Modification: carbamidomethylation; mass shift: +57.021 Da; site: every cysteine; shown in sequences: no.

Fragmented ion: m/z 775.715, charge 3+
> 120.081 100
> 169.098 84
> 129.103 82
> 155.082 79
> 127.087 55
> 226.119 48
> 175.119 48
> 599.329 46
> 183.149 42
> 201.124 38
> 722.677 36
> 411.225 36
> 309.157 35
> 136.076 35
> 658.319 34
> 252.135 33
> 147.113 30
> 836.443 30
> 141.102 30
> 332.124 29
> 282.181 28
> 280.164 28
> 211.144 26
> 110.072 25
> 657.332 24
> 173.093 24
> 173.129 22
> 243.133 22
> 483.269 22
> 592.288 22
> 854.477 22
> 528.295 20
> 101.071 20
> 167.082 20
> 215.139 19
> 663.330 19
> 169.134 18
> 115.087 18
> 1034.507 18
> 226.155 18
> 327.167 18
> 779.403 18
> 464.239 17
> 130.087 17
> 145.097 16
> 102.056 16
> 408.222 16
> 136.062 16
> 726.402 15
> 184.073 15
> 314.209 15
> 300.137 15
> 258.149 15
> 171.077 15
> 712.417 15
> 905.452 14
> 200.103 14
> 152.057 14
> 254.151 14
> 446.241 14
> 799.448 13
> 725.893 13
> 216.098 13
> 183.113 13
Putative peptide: no reliable match

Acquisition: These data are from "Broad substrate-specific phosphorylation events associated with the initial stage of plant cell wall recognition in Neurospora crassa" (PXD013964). Biological source: Neurospora crassa. Experimental condition: strain: FGSC 2489; genotype: wild type; medium: Vogel's salts, pre-grown on 2% sucrose; treatment: cellobiose; dose: 0.5%; time: 2 minute; extract: IMAC phosphopeptide enrichment. Tandem mass spectra were obtained on Q Exactive.